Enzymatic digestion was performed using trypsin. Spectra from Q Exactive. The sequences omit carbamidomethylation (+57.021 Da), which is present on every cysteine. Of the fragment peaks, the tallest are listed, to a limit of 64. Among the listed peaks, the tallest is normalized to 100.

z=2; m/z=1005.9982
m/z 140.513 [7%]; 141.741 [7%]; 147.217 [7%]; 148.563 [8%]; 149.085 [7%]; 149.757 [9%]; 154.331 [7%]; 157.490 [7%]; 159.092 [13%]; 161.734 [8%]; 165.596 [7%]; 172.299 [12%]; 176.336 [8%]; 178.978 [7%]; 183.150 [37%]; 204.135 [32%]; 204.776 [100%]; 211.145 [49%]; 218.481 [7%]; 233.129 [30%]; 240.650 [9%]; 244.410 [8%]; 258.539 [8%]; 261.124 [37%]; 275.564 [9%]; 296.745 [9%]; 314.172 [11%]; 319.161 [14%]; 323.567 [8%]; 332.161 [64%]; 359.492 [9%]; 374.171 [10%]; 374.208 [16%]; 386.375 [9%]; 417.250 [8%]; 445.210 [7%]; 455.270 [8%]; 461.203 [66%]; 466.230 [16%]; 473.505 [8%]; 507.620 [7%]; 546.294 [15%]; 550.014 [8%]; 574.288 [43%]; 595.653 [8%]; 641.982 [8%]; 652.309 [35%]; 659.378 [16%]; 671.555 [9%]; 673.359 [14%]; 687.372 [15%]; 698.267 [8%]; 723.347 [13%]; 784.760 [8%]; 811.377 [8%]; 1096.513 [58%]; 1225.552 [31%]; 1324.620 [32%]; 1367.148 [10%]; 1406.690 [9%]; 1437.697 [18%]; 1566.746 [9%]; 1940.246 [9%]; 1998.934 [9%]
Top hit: LPYAEIVEPFEAWFDGK (99%)
Elemental formula: C98H135N19O27
Precursor mass error: +2.2 ppm
Share of listed intensity explained: 58%
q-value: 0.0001
Stretches of unproven order: L1-P2, P9-E11, G16-K17
Labelled peaks:
internal PYAE 461.203
internal PYA 332.161
y9 1096.513
b2 211.145
b5 574.288
a2 183.150
y5 652.309
y11 1324.620
y2 204.135
y10 1225.552
y12 1437.697
a6 659.378
y4 466.230
b3 374.208
a5 546.294
b6 687.372
internal PYAEIV 673.359
y3 319.161
immonium W 159.092
y6 723.347
internal AEI 314.172
internal EPF 374.171
y13 1566.746
internal PFEA 445.210